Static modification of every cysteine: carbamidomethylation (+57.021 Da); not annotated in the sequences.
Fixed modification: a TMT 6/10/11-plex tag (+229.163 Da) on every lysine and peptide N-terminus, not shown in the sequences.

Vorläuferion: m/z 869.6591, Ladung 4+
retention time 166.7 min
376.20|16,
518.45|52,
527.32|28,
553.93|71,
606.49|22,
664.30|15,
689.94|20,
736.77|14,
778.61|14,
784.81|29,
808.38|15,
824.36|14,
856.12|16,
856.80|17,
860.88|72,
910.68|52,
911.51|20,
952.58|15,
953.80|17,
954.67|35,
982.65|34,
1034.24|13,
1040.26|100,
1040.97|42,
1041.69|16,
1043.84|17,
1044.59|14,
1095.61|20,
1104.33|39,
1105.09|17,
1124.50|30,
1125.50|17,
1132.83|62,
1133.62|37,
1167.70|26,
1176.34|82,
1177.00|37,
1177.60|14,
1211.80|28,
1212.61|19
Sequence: EGTFCQTASGQDGSGPFLADFN(deam)GFSHLELR
Match probability: 0.40
Runners-up: EGTFCQTASGQDGSGPFLADFNGFSHLELR as its M+1 isotope, 0.30
Observed mass: 3474.607 Da
Fragment matches for the leading candidate: 910.68 y16++, 954.67 y17++, 1040.97 y19++, 1104.33 y20++, 736.77 y20+++, 1132.83 y21++, 1176.34 y22++, 664.30 b4, 824.36 b5, 952.58 b6, 1124.50 b8, 606.49 b9++, 856.80 b15++, 1095.61 y20-H2O++, 1167.70 y22-H2O++, 784.81 y22+++ or b13++, 1211.80 b9 or y23++, 1125.50 b8 13C

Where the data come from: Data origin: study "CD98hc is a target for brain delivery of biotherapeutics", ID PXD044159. Source organism: Homo sapiens. Digestion of the proteins employed trypsin. Spectra were recorded on Orbitrap Fusion using CID fragmentation. Fragment tolerance: 0.5 m/z.